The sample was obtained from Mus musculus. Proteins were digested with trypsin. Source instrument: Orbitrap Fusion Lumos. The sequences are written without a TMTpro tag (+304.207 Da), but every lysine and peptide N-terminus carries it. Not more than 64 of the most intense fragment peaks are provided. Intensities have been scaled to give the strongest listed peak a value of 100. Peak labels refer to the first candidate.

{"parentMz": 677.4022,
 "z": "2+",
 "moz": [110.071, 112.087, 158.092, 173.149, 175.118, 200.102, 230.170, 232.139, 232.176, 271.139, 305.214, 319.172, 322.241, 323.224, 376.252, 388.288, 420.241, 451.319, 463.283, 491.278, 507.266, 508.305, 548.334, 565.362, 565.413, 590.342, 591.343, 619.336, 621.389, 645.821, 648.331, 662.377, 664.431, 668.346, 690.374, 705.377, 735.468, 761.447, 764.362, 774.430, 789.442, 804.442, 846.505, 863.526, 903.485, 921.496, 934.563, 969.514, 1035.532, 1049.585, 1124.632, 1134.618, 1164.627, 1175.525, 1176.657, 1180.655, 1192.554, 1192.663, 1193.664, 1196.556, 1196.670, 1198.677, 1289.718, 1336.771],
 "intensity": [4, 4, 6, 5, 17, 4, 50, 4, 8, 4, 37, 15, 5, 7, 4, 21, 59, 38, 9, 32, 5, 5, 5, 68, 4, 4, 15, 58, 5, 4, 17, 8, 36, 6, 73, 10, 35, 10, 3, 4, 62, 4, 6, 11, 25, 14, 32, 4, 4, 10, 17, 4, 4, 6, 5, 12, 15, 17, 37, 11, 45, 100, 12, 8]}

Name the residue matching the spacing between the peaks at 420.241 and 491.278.
Gap: 71.037 | Match: alanine (A) | Residue mass: 71.037

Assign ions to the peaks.
y(1) +K = 451.319 | y(2) +N = 565.362 | y(3) +V = 664.431 | y(4) +A = 735.468 | y(5) +Q = 863.526 | y(6) +A = 934.563 | b(1) +D = 420.241 | b(2) +A = 491.278 | b(3) +Q = 619.336 | b(4) +A = 690.374 | b(5) +V = 789.442 | b(6) +N = 903.485 | y(2)-17 = 548.334 | y(5)-17 = 846.505 | a(2) = 463.283 | a(3) = 591.343 | a(4) = 662.377 | a(5) = 761.447 | internal AQ = 200.102 | internal AQA = 271.139 | whole tag = 305.214

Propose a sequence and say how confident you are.
DAQAVNK - secure, 99%

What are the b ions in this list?
b1, b2, b3, b4, b5 and b6.

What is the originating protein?
Apoptosis-stimulating of p53 protein 2 (Tp53bp2, Q8CG79), residues 486 to 492 (shared; other genes: 1).

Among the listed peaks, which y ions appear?
y1, y2, y3, y4, y5 and y6.